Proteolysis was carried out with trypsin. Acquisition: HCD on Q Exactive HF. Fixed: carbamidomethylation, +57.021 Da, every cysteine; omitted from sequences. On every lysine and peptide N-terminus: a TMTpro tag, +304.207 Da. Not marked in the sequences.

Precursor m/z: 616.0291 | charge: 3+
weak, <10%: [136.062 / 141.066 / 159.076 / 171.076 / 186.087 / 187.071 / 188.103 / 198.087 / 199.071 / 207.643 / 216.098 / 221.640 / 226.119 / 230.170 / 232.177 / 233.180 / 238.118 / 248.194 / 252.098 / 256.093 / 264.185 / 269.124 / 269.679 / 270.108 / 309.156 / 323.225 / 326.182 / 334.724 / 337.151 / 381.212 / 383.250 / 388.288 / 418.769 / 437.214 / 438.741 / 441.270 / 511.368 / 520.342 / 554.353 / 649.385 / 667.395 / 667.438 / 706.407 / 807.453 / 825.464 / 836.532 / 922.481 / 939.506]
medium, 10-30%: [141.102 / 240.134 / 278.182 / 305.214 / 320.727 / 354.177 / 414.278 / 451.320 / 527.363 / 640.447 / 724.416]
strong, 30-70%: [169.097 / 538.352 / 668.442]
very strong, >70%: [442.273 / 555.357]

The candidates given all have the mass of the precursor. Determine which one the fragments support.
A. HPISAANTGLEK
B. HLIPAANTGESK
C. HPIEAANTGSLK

B fits best.

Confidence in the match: 0.99
Fragment annotation:
ion	m/z
b2	555.36
b1	442.27
b3	668.44
y2	538.35
internal PA	169.10
y1	451.32
y4	724.42
internal PAA	240.13
a1	414.28
internal PA-CO	141.10
a2	527.36
a3	640.45
intact tag	305.21
internal PAAN	354.18
b2++	278.18
b3++	334.72
y3	667.40
y5	825.46
b1++	221.64
internal NT	216.10
internal TG	159.08
y3-H2O	649.39
y6	939.51
b5++	418.77
b4++	383.25
y2-H2O	520.34
b5	836.53
y6-NH3	922.48
internal AN	186.09
y4-H2O	706.41
internal TG-H2O	141.07
internal NT-CO	188.10
y5-H2O	807.45
internal GE	187.07
internal NT-H2O	198.09
y2++	269.68